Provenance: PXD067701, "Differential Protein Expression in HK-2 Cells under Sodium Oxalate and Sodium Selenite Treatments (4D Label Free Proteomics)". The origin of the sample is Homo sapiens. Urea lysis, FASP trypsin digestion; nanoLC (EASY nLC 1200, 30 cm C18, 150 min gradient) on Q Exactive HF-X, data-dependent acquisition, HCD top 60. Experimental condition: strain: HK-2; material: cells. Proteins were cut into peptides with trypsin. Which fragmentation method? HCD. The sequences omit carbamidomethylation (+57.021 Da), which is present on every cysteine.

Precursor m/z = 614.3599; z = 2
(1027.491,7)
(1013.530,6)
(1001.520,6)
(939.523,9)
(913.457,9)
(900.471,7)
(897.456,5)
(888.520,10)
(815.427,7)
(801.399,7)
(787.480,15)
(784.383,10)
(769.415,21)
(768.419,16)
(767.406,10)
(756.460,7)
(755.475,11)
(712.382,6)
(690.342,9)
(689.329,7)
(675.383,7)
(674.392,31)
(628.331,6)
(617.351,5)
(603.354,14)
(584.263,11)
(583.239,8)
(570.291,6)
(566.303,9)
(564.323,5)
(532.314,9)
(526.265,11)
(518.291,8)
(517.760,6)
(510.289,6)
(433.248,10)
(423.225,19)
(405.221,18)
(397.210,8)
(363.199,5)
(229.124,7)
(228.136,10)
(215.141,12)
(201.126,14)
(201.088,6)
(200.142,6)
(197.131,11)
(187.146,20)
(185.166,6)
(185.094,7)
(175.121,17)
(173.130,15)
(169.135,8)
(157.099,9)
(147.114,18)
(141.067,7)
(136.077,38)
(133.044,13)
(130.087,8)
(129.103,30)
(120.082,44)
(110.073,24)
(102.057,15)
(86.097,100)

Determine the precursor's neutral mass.
First m/z − 1.00728, then × 2: 1226.705 Da.

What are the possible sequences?
EPLTLAAVGAASK
ID confidence: almost certain, 99%
Could also be: none

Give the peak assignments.
147.114 y1 +K | 433.248 y5 | 532.314 y6 +V | 603.354 y7 +A | 674.392 y8 +A | 787.480 y9 +L | 888.520 y10 +T | 129.103 y1-H2O | 130.087 y1-NH3 | 423.225 b4-H2O | 102.057 a1 | 228.136 int(AVG) | 86.097 Imm-L/I

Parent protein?
Talin-1 (TLN1, Q9Y490), residues 1739 to 1751.

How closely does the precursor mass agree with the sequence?
The error is +14.8 ppm, given a calculated m/z of 614.3508.

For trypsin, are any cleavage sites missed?
Missed cleavages: none.